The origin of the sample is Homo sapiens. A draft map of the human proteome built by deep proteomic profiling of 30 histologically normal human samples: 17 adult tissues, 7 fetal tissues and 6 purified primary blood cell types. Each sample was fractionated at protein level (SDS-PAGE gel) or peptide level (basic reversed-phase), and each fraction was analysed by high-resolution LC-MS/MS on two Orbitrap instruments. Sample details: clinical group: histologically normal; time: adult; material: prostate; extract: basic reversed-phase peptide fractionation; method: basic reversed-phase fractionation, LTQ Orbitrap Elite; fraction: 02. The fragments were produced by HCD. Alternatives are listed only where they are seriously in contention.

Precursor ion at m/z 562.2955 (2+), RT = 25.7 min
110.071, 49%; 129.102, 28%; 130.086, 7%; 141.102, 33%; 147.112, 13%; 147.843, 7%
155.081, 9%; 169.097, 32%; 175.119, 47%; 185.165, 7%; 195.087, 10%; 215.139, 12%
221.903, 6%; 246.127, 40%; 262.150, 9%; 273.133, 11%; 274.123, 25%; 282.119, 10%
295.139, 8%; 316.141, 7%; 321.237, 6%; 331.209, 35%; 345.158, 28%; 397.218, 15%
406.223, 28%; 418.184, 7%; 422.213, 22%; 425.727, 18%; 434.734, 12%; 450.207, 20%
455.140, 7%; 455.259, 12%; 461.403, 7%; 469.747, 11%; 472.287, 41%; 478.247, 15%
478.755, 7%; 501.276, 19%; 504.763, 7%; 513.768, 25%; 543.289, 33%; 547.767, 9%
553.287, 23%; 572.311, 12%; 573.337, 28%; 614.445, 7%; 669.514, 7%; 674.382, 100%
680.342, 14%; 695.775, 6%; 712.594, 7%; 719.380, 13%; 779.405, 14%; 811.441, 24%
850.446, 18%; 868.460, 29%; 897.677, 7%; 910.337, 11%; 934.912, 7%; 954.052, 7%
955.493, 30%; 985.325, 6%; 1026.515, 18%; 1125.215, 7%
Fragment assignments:
175.12,y1 +R
262.15,y2 +S
472.29,y4 +PL
573.34,y5 +T
674.38,y6 +T
811.44,y7 +H
406.22,y7^2
868.46,y8 +G
434.73,y8^2
955.49,y9 +S
478.25,y9^2
513.77,y10^2 +A
169.10,b2 +PA
450.21,b5 +SGH
455.26,y4-17
397.22,y7-18^2
850.45,y8-18
425.73,y8-18^2
504.76,y10-18^2
295.14,b4-18
141.10,a2
422.21,a5
553.29,parent-18^2
195.09,int(GH)
282.12,int(SGH)
110.07,imm. H
Call: PASGHTTPLSR
Posterior probability: 0.99
Alternatives: n/a
Modified residues: none
Formula: C47H78N16O16
Theoretical neutral mass: 1122.5782 Da
Source protein: Nidogen-2 (NID2, Q14112)
Position in protein: 450-460
Taxon: Homo sapiens
Order taken from the database: P8-L9